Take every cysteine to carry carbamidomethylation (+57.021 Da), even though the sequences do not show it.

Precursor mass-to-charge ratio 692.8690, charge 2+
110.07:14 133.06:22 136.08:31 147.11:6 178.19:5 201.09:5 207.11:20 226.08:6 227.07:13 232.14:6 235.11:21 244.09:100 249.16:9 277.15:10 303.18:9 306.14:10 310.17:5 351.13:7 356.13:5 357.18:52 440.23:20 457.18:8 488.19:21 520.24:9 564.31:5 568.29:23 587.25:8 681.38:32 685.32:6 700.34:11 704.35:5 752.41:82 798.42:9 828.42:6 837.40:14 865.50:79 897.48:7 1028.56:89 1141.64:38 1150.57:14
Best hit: DQLYLALQHAGR [99%]
Modified residues: none
Elemental formula: C61H97N19O18
Explained intensity: 75%
Cleavages seen: 9 of 11
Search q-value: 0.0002
Measured neutral mass: 1383.723 Da
Order taken from the database: D1-Q2, G11-R12
Matched peaks:
110.07,imm(H)
136.08,imm(Y)
226.08,b2-18
227.07,b2-17
232.14,y2
244.09,b2
249.16,internal LY-28
277.15,internal LY
303.18,y3
357.18,b3
440.23,y4
520.24,b4
568.29,y5
681.38,y6
704.35,b6
752.41,y7
865.50,y8
1028.56,y9
1141.64,y10

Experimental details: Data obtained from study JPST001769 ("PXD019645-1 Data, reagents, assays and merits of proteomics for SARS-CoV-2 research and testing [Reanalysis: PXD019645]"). The peptides come from proteins digested with trypsin. The mass spectrometer was Orbitrap Fusion Lumos.